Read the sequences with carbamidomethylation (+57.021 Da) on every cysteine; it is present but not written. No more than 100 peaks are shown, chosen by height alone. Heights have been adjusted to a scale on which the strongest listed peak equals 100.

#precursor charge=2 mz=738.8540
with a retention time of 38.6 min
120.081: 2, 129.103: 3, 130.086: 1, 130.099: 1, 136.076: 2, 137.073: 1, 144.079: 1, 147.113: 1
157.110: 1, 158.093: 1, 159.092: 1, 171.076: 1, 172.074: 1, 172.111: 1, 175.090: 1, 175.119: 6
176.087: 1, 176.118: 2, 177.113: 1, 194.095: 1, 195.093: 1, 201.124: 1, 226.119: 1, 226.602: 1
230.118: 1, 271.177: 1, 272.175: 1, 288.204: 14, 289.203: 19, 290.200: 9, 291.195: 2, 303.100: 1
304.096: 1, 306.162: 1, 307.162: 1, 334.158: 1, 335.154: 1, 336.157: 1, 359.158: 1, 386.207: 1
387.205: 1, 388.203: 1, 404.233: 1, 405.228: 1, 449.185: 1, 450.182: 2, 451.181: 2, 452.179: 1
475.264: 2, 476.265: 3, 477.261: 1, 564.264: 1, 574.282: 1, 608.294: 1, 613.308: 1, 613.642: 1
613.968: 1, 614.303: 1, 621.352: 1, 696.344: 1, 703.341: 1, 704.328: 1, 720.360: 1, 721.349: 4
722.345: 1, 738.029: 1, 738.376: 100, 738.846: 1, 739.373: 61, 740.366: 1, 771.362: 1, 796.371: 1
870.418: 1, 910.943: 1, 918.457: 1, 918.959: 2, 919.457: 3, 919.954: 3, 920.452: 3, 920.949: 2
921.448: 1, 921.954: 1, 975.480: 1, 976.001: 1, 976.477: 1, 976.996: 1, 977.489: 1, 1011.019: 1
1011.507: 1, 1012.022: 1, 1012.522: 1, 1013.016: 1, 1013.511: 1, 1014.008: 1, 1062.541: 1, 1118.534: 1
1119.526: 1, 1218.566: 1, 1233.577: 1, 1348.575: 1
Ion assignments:
mz,ion
147.113,y1
477.261,y4
608.294,y5
771.362,y6
870.418,y7
1118.534,y9
1233.577,y10
1348.575,y11
359.158,b3
129.103,y1-H2O
130.086,y1-NH3
226.119,b2-H2O
738.846,precursor^2
120.081,imm F
136.076,imm Y
Proposed peptide: KDN[Deamidated]TFVYMCGLK 65%; something unlisted 35%
Precursor neutral mass: 1475.693 Da

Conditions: organism=Arabidopsis thaliana. Recorded for this sample: strain: Col-0; genotype: wild type; treatment: 15N metabolic labelling. The proteins were cleaved with trypsin. Instrument: Orbitrap Exploris 240; fragmentation: HCD.